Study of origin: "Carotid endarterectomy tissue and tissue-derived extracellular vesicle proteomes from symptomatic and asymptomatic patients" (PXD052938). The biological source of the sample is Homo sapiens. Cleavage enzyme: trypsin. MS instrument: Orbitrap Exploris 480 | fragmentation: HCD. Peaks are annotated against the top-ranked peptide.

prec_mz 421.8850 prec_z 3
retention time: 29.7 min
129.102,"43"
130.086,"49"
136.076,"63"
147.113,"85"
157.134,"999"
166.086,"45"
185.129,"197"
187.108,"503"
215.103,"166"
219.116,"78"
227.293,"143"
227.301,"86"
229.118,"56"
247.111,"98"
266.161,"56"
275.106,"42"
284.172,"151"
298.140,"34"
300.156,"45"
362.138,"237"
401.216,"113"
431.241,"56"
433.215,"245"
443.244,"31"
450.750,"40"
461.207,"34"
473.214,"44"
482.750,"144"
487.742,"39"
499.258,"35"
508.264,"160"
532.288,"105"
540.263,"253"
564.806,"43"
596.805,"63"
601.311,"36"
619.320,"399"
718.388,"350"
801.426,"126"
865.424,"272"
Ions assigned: 147.113 y1+ +K, 284.172 y2+ +H, 431.241 y3+ +F, 532.288 y4+ +T, 619.320 y5+ +S, 718.388 y6+ +V, 865.424 y7+ +M(ox), 433.215 y7++, 482.750 y8++ +V, 540.263 y9++ +D, 596.805 y10++ +L, 185.129 b2+ +AL, 300.156 b3+ +D, 129.102 y1-H2O+, 130.086 y1-NH3+, 266.161 y2-H2O+, 601.311 y5-H2O+, 801.426 y7-CH4SO+, 401.216 y7-CH4SO++, 450.750 y8-CH4SO++, 508.264 y9-CH4SO++, 564.806 y10-CH4SO++, 157.134 a2+, 187.108 int VS, 215.103 int DV, 219.116 int VM(ox)-CO, 229.118 int LD, 247.111 int VM(ox), 362.138 int DVM(ox), 461.207 int DVM(ox)V, 473.214 int STFH
Interpretation: ALDVM(ox)VSTFHK
How sure: 99%
Next best: nothing close
Mods: oxidation on M5; Elemental formula: C56H90N14O17S; Calculated monoisotopic mass: 1262.6329 Da; Mass error: +0.2 ppm; Share of listed intensity explained: 91%; Backbone bonds with an ion: 10 of 10; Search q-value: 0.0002; Protein: Protein S100-A4 (S100A4, P26447); Taxon: Homo sapiens; Precursor neutral mass: 1262.633 Da; Order not fixed by the main ion series: none